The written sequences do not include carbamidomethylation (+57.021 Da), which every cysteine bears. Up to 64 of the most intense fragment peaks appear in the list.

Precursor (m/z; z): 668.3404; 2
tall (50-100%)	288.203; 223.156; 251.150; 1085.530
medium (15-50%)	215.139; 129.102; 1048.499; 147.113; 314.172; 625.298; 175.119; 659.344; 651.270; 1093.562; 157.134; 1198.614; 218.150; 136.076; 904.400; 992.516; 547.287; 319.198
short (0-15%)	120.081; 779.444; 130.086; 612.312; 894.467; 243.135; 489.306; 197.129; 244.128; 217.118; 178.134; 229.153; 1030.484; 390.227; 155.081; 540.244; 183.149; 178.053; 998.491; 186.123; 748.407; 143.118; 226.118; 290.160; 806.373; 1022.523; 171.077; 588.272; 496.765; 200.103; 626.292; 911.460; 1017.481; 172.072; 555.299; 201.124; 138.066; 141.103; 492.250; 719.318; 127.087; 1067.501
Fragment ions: 129.102 is y1-H2O, 130.086 is y1-NH3, 136.076 is imm(Y), 147.113 is y1, 197.129 is internal-LT-H2O, 201.124 is y2-NH3, 215.139 is internal-LT, 218.150 is y2, 223.156 is a2, 251.150 is b2, 319.198 is y3, 489.306 is y5, 719.318 is b6, 748.407 is y7, 904.400 is b8, 911.460 is y8, 998.491 is y9, 1017.481 is b9, 1085.530 is y10, 1198.614 is y11
Best match: HLSSYMQGLTAK (prob. 0.99)
Modified residues: none
Mass error: +0.7 ppm
Backbone bonds with an ion: 11 of 11
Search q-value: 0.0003
Precursor neutral mass: 1334.666 Da
Order not shown by the fragments: none

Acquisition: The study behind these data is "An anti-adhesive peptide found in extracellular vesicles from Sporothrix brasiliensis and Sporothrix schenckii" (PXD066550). The sample comes from Sporothrix sp. Peptides were generated by digestion with trypsin. Mass spectrometer Orbitrap Exploris 480, fragmentation HCD.